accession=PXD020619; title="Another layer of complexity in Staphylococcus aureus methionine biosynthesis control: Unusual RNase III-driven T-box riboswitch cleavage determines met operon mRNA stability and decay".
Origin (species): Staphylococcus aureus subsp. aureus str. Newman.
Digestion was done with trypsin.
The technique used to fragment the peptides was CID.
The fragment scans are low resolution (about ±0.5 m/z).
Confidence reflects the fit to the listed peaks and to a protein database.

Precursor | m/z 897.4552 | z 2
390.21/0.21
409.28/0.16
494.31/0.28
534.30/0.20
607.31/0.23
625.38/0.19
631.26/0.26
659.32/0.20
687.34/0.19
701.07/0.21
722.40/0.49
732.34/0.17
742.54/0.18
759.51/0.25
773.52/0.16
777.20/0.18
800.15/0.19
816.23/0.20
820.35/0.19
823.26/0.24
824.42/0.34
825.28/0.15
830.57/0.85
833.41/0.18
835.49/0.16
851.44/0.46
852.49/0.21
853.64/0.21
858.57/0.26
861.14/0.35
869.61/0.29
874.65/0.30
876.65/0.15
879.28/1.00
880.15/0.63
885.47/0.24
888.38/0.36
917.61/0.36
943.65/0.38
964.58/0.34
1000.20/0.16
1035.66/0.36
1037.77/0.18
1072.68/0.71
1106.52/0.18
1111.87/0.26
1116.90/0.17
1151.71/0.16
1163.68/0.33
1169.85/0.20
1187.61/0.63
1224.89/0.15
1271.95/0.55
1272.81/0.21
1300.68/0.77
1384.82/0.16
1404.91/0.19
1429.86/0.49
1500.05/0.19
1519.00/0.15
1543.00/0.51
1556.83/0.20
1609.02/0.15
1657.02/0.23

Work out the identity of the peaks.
{"390.21": "y3 +NEK", "759.51": "y6 +QQL", "830.57": "y7 +A", "943.65": "y8 +L", "1072.68": "y9 +E", "1187.61": "y10 +D", "1300.68": "y11 +I", "1429.86": "y12 +E", "1543.00": "y13 +L", "1657.02": "y14 +N", "494.31": "b4", "607.31": "b5 +I", "722.40": "b6 +D", "851.44": "b7 +E", "964.58": "b8 +L", "1035.66": "b9 +A", "1163.68": "b10 +Q", "1404.91": "b12 +QL", "1519.00": "b13 +N", "824.42": "b14++ +E", "742.54": "y6-NH3", "833.41": "b7-H2O", "888.38": "parent-H2O++", "852.49": "b7 isotope"}

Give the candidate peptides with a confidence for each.
HNLEIDELAQQLNEK
Assignment confidence: 0.99
Other possibilities: none

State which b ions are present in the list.
b4, b5, b6, b7, b8, b9, b10, b12, b13 and b14.

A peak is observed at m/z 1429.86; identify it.
The identity of the m/z 1429.86 peak is y12: the last 12 residues (EIDELAQQLNEK), charge 1+.